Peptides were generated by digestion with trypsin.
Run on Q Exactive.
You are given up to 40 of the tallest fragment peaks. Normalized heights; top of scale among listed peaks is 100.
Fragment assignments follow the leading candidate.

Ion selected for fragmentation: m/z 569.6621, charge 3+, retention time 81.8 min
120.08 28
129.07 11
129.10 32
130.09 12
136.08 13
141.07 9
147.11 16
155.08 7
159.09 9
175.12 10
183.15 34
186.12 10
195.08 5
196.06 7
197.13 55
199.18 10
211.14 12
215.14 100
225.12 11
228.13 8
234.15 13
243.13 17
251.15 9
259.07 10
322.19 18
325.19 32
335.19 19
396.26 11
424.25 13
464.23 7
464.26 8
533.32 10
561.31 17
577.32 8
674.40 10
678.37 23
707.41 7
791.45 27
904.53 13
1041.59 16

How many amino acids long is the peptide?
The peptide has 15 residues.

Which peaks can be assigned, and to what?
| m/z | ion |
|---|---|
| 215.14 | a(2) |
| 183.15 | int LP-CO |
| 325.19 | int PLN |
| 129.10 | y(1)-H2O |
| 791.45 | y(7) |
| 678.37 | y(6) |
| 335.19 | y(3) |
| 561.31 | int PLNVH |
| 243.13 | b(2) |
| 147.11 | y(1) |
| 1041.59 | y(9) |
| 424.25 | int PLNV |
| 234.15 | y(2) |
| 904.53 | y(8) |
| 211.14 | int LP |
| 130.09 | y(1)-NH3 |
| 225.12 | b(2)-H2O |
| 674.40 | int PLNVHL |
| 251.15 | int HL |
| 228.13 | int LN |
| 577.32 | y(5) |
| 464.26 | int LNVH |
| 464.23 | y(4) |

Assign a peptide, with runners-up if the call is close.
{"ELPLNVHLLTLETSK": 0.99}

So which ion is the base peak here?
Peak at m/z 215.14, assigned a(2): the first 2 residues (EL), charge 1+, minus CO.

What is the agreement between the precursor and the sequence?
Since the calculated m/z is 569.6611, the error works out to +1.8 ppm.

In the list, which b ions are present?
b2.